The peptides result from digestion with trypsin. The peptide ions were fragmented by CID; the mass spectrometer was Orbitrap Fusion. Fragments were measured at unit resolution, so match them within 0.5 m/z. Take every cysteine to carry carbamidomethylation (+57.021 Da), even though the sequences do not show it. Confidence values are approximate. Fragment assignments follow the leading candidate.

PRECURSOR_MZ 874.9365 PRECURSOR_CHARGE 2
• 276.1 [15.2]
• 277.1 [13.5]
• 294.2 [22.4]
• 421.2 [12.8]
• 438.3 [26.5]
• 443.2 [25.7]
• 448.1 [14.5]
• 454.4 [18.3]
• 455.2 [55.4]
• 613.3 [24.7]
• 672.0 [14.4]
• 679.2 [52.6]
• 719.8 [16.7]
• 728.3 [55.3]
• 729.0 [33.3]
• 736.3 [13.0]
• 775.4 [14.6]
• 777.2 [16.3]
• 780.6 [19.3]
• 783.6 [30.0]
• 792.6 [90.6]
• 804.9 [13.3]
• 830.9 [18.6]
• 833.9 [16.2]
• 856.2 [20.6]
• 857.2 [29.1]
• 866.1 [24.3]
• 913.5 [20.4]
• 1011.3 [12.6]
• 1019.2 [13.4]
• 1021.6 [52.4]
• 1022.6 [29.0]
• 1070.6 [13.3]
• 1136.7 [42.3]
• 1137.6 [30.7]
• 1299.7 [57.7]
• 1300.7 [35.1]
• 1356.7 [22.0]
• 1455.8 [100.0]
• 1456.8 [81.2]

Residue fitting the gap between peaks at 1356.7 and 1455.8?
The gap amounts to 99.1; the matching residue is valine (V) at residue mass 99.1.

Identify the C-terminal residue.
Phenylalanine, symbol F.

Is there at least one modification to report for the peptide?
No, none.

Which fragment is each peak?
276.1  y2-H2O
294.2  y2
613.3  y5
679.2  b11^2
728.3  y6
780.6  b6
792.6  b13^2
866.1  prec-H2O^2
1021.6  b8
1022.6  b8 13C
1136.7  b9
1137.6  b9 13C
1299.7  b10
1300.7  b10 13C
1356.7  b11
1455.8  b12
1456.8  b12 13C

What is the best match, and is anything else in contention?
LLTHWEQLDYGVQF 0.99

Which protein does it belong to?
ORM1-like protein 1 (ORMDL1, Q9P0S3), residues 82 to 95.

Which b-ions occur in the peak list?
b6, b8, b9, b10, b11, b12 and b13.

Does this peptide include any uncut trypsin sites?
It has none.